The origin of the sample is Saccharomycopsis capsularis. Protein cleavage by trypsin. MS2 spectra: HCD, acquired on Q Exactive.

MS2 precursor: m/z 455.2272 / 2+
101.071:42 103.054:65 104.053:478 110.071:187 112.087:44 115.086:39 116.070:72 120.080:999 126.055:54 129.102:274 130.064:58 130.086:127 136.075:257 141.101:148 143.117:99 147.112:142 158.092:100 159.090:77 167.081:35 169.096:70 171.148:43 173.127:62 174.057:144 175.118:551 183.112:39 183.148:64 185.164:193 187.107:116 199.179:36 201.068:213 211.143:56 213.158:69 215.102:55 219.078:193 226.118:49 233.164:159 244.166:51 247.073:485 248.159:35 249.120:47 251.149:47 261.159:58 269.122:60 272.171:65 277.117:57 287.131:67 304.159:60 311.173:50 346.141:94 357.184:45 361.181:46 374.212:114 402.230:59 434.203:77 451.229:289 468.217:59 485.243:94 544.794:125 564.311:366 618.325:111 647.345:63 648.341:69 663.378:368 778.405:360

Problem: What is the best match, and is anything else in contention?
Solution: MDVIFER
Confidence in the match: very high, 99%

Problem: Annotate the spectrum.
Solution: 175.118 [y1] | 304.159 [y2] | 451.229 [y3] | 564.311 [y4] | 663.378 [y5] | 778.405 [y6] | 247.073 [b2] | 346.141 [b3] | 158.092 [y1-NH3] | 287.131 [y2-NH3] | 434.203 [y3-NH3] | 219.078 [a2] | 185.164 [int. VI-CO] | 187.107 [int. DV-CO] | 213.158 [int. VI] | 215.102 [int. DV] | 233.164 [int. IF-CO] | 249.120 [int. FE-CO] | 261.159 [int. IF] | 277.117 [int. FE] | 104.053 [imm M] | 112.087 [imm R-NH3] | 120.080 [imm F]